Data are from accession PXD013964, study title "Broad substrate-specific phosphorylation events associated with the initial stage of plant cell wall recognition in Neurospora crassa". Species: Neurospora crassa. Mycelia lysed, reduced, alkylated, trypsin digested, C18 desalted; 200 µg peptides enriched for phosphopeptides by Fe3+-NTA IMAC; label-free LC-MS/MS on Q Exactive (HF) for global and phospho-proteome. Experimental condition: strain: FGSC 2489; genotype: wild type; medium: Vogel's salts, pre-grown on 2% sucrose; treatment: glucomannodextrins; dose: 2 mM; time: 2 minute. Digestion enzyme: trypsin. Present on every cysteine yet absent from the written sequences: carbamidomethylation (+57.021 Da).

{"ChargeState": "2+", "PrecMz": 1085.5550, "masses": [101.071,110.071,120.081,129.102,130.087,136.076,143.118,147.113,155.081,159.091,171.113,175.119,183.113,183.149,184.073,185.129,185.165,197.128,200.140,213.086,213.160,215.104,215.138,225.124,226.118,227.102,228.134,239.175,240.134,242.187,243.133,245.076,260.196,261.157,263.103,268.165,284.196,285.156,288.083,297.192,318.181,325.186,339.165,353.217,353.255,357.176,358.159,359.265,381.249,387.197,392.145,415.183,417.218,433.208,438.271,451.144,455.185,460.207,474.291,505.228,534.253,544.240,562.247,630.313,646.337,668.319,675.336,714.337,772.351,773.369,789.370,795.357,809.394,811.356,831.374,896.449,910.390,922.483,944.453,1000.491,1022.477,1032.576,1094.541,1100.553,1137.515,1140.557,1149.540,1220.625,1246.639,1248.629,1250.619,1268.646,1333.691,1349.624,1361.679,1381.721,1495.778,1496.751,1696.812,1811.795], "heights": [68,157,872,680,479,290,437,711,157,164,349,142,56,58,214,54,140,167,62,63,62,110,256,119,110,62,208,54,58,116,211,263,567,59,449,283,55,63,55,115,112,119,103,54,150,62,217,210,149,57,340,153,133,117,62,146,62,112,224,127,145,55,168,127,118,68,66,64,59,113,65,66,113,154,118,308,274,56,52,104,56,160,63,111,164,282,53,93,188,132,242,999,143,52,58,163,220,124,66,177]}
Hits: none found
Neutral mass: 2169.095 Da